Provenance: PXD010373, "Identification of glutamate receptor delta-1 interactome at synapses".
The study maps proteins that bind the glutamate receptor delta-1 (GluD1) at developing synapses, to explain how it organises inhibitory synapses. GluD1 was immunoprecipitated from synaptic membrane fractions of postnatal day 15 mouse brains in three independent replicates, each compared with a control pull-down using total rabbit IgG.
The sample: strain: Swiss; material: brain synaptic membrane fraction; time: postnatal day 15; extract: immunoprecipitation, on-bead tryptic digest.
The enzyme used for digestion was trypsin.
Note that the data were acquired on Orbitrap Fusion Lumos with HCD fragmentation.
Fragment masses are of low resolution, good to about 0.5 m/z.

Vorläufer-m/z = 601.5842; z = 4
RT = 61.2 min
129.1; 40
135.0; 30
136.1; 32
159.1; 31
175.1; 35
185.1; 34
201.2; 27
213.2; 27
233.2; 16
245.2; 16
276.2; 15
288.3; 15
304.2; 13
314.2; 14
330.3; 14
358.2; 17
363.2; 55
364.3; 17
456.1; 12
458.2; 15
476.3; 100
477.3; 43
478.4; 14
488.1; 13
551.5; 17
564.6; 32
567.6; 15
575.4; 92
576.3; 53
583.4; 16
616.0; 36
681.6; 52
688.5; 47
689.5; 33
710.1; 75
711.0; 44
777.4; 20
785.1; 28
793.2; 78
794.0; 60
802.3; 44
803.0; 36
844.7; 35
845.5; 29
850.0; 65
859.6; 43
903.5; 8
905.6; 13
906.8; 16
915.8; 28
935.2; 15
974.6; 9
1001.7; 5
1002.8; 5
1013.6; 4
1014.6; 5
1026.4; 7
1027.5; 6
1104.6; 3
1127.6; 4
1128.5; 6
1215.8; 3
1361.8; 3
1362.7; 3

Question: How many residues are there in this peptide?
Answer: Number of residues: 22.

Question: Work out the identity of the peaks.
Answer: 476.3 = y4; 575.4 = y5; 793.2 = b15-H2O++; 710.1 = b13++; 363.2 = y3; 681.6 = b12++; 688.5 = y6; 802.3 = b15++; 477.3 = y4 iso1; 175.1 = y1; 136.1 = imm. Y; 564.6 = b10++; 364.3 = y3 iso1; 458.2 = y4-H2O; 276.2 = y2; 288.3 = y5++; 905.6 = y17-H2O++; 1026.4 = b9; 1127.6 = b10; 1361.8 = b12

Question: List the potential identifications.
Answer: QRYGASLLHTYAGPSLLVLSTR
Conf.: near certain, 99%

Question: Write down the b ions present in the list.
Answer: b9, b10, b12, b13 and b15.

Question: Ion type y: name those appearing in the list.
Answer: y1, y2, y3, y4, y5 and y6.